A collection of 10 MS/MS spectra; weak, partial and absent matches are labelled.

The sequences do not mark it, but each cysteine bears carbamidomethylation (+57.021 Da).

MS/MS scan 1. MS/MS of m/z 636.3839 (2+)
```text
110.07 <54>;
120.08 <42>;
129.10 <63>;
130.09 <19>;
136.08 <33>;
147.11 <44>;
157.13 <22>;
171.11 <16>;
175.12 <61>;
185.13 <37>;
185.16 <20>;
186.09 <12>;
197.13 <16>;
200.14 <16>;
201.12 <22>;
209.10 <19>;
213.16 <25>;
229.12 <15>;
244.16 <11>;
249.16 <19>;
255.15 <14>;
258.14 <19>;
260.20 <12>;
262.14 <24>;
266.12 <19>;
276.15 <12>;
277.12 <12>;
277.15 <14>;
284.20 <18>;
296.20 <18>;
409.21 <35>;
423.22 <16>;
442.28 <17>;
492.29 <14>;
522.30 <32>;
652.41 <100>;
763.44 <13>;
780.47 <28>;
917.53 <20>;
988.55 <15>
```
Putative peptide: ALVAHQPIPVAR 0.99
Interpreted peaks:
- y6, 652.41
- y1, 175.12
- imm. H, 110.07
- b2, 185.13
- y7, 780.47
- a2, 157.13
- y8, 917.53
- b3, 284.20
- y4, 442.28
- b5, 492.29
- y7-NH3, 763.44

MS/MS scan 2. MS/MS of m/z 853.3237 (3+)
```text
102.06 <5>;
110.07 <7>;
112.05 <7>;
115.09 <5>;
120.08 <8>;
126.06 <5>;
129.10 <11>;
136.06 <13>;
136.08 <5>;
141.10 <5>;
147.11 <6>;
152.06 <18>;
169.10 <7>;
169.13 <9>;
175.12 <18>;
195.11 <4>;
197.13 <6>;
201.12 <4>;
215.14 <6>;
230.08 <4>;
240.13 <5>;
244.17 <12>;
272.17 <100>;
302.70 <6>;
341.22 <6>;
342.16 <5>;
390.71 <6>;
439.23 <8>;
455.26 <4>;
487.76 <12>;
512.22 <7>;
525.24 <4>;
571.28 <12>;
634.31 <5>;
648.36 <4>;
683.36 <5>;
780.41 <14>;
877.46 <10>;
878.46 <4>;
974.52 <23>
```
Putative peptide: GFHST(ph)PAASGDEDSDCCLSPDPR 0.20; GFHSTPAASGDEDS(ph)DCCLSPDPR 0.15; GFHS(ph)TPAASGDEDSDCCLSPDPR 0.10; GFHSTPAAS(ph)GDEDSDCCLSPDPR 0.05
The fragments leave the site open.
Interpreted peaks (first sequence):
- y2, 272.17
- y1, 175.12
- y5, 571.28
- imm. F, 120.08
- imm. H, 110.07
- b5-H3PO4, 512.22
- imm. E, 102.06
- int. PAA, 240.13
- b3, 342.16

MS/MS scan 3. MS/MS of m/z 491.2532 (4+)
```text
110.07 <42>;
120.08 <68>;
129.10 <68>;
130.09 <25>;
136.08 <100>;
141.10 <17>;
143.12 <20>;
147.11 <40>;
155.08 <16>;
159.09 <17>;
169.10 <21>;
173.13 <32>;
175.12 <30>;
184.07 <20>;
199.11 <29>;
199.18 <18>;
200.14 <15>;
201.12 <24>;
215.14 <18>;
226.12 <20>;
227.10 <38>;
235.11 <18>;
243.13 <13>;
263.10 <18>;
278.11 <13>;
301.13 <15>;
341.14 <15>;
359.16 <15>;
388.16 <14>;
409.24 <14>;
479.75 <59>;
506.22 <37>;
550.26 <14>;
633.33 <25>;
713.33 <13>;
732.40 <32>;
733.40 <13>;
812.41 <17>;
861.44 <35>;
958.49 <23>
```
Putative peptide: DKDFLNSIAPEVSHYVK 0.99
Interpreted peaks:
- imm. Y, 136.08
- imm. F, 120.08
- y1-H2O, 129.10
- y8²⁺, 479.75
- imm. H, 110.07
- y1, 147.11
- b2-NH3, 227.10
- b4, 506.22
- y7, 861.44
- y6, 732.40
- int. SI-CO, 173.13
- y1-NH3, 130.09
- y5, 633.33
- int. SI, 201.12
- y8, 958.49
- int. AP, 169.10
- b2-H2O, 226.12
- int. DF, 263.10
- int. DF-CO, 235.11
- int. AP-CO, 141.10
- int. HY, 301.13
- b3-H2O, 341.14
- b3, 359.16
- int. PEVSH, 550.26
- y3, 409.24
- int. SHY, 388.16
- int. PEVSHY, 713.33

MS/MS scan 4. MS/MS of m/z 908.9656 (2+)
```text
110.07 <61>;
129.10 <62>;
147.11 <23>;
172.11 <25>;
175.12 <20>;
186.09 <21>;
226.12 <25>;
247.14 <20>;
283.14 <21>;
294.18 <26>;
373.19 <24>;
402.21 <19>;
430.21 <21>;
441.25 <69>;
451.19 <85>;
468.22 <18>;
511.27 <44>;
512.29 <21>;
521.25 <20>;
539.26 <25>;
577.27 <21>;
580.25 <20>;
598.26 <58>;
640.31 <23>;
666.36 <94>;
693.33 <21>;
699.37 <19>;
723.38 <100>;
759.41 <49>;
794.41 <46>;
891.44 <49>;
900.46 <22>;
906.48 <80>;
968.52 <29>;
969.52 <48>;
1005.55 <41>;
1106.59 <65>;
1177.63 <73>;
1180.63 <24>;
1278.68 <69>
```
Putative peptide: SSLGGHTATVFGATGQLGR 0.90
Interpreted peaks:
- y9, 906.48
- y12, 1177.63
- y13, 1278.68
- y11, 1106.59
- imm. H, 110.07
- y8, 759.41
- a6, 511.27
- y10, 1005.55
- b6, 539.26
- b7, 640.31
- b8-H2O, 693.33
- y1, 175.12
- b6-H2O, 521.25
- y14-H2O²⁺, 699.37

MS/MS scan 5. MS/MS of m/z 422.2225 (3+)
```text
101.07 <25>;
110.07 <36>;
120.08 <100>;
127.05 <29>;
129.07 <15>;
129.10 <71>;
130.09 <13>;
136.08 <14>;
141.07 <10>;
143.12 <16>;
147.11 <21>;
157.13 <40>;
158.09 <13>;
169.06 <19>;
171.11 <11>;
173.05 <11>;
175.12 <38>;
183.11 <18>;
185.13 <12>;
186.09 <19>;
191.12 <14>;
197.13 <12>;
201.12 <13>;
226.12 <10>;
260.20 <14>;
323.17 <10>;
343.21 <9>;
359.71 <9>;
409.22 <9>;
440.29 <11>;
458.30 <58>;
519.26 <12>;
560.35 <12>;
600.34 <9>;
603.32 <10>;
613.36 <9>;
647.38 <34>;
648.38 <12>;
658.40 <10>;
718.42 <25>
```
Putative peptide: GDQVFASSAVKR 0.90
Interpreted peaks:
- imm. F, 120.08
- y1, 175.12
- y6, 647.38
- imm. Q, 101.07
- y7, 718.42
- y1-NH3, 158.09
- y5, 560.35
- b2, 173.05
- y7²⁺, 359.71

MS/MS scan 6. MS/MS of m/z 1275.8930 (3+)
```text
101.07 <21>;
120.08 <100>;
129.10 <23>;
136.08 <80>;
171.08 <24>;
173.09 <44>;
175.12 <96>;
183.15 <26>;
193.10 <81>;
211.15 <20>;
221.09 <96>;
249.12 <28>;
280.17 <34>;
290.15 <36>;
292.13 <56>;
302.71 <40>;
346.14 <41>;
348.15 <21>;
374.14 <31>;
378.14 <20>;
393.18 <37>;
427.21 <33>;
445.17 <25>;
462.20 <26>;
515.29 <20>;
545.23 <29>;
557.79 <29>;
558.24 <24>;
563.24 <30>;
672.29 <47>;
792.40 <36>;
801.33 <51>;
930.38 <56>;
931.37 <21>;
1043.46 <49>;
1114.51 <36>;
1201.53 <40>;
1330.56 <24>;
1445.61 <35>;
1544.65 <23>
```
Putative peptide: GYATSTPLS(ph)PSVQANFQGFTFVDESALEENMHDR 0.55; GYATSTPLSPS(ph)VQANFQGFTFVDESALEENMHDR 0.15; GYATSTPLSPSVQANFQGFT(ph)FVDESALEENMHDR 0.10; GYATST(ph)PLSPSVQANFQGFTFVDESALEENMHDR 0.05
The fragments leave the site open.
Interpreted peaks (first sequence):
- imm. F, 120.08
- b2, 221.09
- y1, 175.12
- a2, 193.10
- imm. Y, 136.08
- b3, 292.13
- y7, 930.38
- y6, 801.33
- y8, 1043.46
- y5, 672.29
- int. AT, 173.09
- y10, 1201.53
- b4, 393.18
- y2, 290.15
- y12, 1445.61
- y3, 427.21
- b6-H2O, 563.24
- int. FT, 249.12
- int. PL-CO, 183.15
- b5-H2O, 462.20
- y11, 1330.56
- y4, 558.24
- y13, 1544.65
- imm. Q, 101.07
- int. PL, 211.15

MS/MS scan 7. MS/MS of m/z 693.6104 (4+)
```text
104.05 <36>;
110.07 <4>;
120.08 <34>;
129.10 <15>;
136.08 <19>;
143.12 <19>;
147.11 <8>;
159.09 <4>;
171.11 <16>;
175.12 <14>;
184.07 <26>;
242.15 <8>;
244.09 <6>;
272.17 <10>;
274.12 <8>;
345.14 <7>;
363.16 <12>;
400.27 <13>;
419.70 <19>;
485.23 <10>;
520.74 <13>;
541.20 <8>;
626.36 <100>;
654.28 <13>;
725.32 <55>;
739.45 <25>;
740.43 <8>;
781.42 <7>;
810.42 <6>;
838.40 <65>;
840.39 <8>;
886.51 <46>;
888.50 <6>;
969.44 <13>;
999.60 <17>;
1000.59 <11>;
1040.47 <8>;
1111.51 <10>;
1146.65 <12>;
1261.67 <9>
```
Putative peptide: HCGWLALMAAVATGADFLFIPEKPR 0.99
Interpreted peaks:
- y5, 626.36
- b7, 838.40
- b6, 725.32
- y7, 886.51
- imm. M, 104.05
- imm. F, 120.08
- y6, 739.45
- int. AV-CO, 143.12
- b7²⁺, 419.70
- y8, 999.60
- int. AV, 171.11
- y1, 175.12
- b8, 969.44
- b9²⁺, 520.74
- y3, 400.27
- b5, 654.28
- b6²⁺, 363.16
- b10, 1111.51
- y2, 272.17
- b8²⁺, 485.23
- b4, 541.20
- b9, 1040.47
- int. AAV, 242.15
- int. MAA, 274.12
- int. TGAD, 345.14
- y14²⁺, 781.42
- int. GAD, 244.09
- imm. H, 110.07
- imm. W, 159.09

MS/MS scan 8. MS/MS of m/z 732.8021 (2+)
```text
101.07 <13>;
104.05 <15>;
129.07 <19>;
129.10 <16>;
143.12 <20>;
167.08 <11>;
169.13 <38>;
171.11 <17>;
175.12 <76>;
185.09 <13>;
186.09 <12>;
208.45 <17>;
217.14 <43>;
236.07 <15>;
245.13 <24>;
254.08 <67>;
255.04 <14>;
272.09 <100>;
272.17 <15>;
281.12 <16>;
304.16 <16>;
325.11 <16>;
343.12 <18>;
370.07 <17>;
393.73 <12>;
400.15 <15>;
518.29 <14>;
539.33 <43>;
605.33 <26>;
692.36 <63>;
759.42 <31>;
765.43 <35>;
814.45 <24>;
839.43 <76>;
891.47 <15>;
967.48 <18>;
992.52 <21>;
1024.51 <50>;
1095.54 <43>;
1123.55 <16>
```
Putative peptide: SS(ph)DAGQFSSTLER 0.60; S(ph)SDAGQFSSTLER 0.40
The fragments leave the site open.
Interpreted peaks (first sequence):
- b3-H3PO4, 272.09
- y7, 839.43
- y1, 175.12
- y6, 692.36
- y9, 1024.51
- y10, 1095.54
- y5, 605.33
- int. AG, 129.07
- y8, 967.48
- b4-H3PO4, 343.12
- b3, 370.07
- y2, 304.16
- b5-H3PO4, 400.15
- y4, 518.29
- b2, 255.04
- imm. Q, 101.07
- int. GQ, 186.09

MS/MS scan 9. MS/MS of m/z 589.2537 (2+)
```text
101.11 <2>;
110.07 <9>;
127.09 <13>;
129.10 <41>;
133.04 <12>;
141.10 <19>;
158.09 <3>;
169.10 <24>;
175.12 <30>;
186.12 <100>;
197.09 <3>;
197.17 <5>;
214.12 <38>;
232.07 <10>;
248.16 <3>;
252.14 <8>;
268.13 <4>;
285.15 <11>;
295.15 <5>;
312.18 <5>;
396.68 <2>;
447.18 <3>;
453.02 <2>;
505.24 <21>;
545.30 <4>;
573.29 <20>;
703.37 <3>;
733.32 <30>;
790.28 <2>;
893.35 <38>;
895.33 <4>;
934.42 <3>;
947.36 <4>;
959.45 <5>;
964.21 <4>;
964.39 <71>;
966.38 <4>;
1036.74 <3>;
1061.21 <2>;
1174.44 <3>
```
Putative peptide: NVACCGGFHR 0.99
Interpreted peaks:
- a2, 186.12
- y8, 964.39
- y7, 893.35
- b2, 214.12
- y1, 175.12
- y6, 733.32
- y5, 573.29
- imm. C(cam), 133.04
- b3, 285.15
- int. AC, 232.07
- imm. H, 110.07
- y2, 312.18
- y2-NH3, 295.15
- y8-NH3, 947.36
- b3-NH3, 268.13
- y1-NH3, 158.09
- y7²⁺, 447.18
- b2-NH3, 197.09

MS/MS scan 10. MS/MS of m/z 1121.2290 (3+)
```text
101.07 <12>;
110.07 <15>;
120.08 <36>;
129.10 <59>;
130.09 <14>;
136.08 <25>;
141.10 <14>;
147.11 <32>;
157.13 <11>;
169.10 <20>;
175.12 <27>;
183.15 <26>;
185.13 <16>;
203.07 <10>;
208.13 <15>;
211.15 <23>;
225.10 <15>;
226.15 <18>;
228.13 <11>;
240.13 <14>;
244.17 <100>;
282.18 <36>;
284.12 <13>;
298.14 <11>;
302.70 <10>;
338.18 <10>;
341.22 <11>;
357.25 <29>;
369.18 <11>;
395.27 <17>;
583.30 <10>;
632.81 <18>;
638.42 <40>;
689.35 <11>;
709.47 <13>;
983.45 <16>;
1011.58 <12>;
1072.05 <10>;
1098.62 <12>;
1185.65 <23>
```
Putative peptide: KAVYSDSYS(ph)PIALDSVVSTLSSSSQAPLALPK 0.60; KAVYSDS(ph)YSPIALDSVVSTLSSSSQAPLALPK 0.15; KAVYS(ph)DSYSPIALDSVVSTLSSSSQAPLALPK 0.15
The fragments leave the site open.
Interpreted peaks (first sequence):
- y2, 244.17
- y1-H2O, 129.10
- y6, 638.42
- b3-NH3, 282.18
- y1, 147.11
- y3, 357.25
- int. PI-CO, 183.15
- imm. Y, 136.08
- y12, 1185.65
- int. PI, 211.15
- int. AP, 169.10
- b12-H3PO4²⁺, 632.81
- y2-H2O, 226.15
- int. PIAL, 395.27
- int. IA, 185.13
- b9-H3PO4, 983.45
- y1-NH3, 130.09
- b3-H2O²⁺, 141.10
- y7, 709.47
- y10, 1011.58
- y11, 1098.62
- imm. Q, 101.07
- int. IA-CO, 157.13
- b13-H3PO4²⁺, 689.35
- int. SD, 203.07

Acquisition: Sample species: Neurospora crassa. Protease for the digest: trypsin. These spectra were measured on Q Exactive.